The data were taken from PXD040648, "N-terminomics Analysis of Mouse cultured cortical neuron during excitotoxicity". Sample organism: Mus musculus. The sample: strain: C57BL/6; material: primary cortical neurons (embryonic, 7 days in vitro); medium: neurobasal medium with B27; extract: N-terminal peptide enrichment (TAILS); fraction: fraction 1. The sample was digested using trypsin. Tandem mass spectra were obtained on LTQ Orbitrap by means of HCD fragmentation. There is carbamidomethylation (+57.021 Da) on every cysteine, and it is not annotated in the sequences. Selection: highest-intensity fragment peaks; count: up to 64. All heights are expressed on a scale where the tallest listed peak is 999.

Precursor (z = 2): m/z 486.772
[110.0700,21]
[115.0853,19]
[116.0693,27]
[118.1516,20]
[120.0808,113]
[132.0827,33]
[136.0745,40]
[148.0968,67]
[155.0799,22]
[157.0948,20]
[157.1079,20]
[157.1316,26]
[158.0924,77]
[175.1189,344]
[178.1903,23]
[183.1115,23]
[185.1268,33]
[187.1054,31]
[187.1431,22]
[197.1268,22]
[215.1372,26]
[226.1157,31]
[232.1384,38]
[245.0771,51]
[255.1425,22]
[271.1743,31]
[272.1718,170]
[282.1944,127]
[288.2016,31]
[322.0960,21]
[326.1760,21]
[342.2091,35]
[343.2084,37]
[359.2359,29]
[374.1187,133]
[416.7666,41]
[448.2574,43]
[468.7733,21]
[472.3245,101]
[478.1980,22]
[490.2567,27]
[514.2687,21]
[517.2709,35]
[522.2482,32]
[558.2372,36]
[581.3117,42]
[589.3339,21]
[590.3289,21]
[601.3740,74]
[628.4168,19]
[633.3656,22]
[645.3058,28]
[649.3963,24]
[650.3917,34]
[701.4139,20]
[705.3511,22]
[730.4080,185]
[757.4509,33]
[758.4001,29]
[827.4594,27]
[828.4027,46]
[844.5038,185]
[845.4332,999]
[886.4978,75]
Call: (+28.03)-VDEEIALR [90%]
Mods: dimethylation on the N-terminus
Elemental formula: C42H73N11O15
Matched intensity: 55%
Cleavages seen: 7 of 7
Protein match: Serine/threonine-protein phosphatase 2B catalytic subunit beta isoform (Ppp3cb, P48453)
Location: 65-72
Taxon: Mus musculus
Measured neutral mass: 971.529 Da
Assigned peaks:
[110.0700,21] unknown
[115.0853,19] unknown
[116.0693,27] unknown
[118.1516,20] unknown
[120.0808,113] unknown
[132.0827,33] unknown
[136.0745,40] unknown
[148.0968,67] unknown
[155.0799,22] unknown
[157.0948,20] unknown
[157.1079,20] y1-H2O
[157.1316,26] internal IA-CO
[158.0924,77] y1-NH3
[175.1189,344] y1
[178.1903,23] unknown
[183.1115,23] unknown
[185.1268,33] internal IA
[187.1054,31] unknown
[187.1431,22] unknown
[197.1268,22] unknown
[215.1372,26] a2
[226.1157,31] unknown
[232.1384,38] unknown
[245.0771,51] internal DE
[255.1425,22] unknown
[271.1743,31] y2-NH3
[272.1718,170] unknown
[282.1944,127] unknown
[288.2016,31] y2
[322.0960,21] unknown
[326.1760,21] unknown
[342.2091,35] y3-NH3
[343.2084,37] unknown
[359.2359,29] y3
[374.1187,133] internal DEE
[416.7666,41] unknown
[448.2574,43] unknown
[468.7733,21] unknown
[472.3245,101] y4
[478.1980,22] unknown
[490.2567,27] unknown
[514.2687,21] unknown
[517.2709,35] unknown
[522.2482,32] unknown
[558.2372,36] unknown
[581.3117,42] unknown
[589.3339,21] unknown
[590.3289,21] unknown
[601.3740,74] y5
[628.4168,19] unknown
[633.3656,22] unknown
[645.3058,28] unknown
[649.3963,24] unknown
[650.3917,34] unknown
[701.4139,20] unknown
[705.3511,22] unknown
[730.4080,185] y6
[757.4509,33] unknown
[758.4001,29] unknown
[827.4594,27] unknown
[828.4027,46] y7-NH3
[844.5038,185] unknown
[845.4332,999] y7
[886.4978,75] unknown